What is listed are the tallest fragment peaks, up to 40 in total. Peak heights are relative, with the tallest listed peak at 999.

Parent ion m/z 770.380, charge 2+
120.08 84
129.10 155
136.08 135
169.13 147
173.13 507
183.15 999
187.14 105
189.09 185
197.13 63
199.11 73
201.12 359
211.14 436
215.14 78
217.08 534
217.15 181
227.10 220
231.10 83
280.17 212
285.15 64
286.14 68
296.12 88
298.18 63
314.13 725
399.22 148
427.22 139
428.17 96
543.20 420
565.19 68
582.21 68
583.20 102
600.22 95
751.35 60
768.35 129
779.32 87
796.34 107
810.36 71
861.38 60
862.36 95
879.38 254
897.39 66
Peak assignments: 217.15: y2 +VV | 217.08: b2 +SE | 314.13: b3 +P | 427.22: b4 +I | 296.12: b3-H2O | 189.09: a2 | 286.14: a3 | 399.22: a4 | 280.17: PVT-H2O internal | 298.18: PVT internal | 428.17: PESN internal | 543.20: PESND internal | 600.22: PESNDG internal
Best candidate: SEPIPESNDGPVTVV (prob. 65%)

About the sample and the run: The study profiles surface-exposed and secreted proteins of allergenic fungal conidia by trypsin shaving, comparing the Aspergillus fumigatus surface proteome across growth temperatures and germination stages, and extends the comparison to Alternaria alternata, Penicillium rubens and Cladosporium herbarum. Experimental condition: organism: Alternaria alternata; material: resting conidia. Digestion protease: trypsin. These spectra were measured on Q Exactive.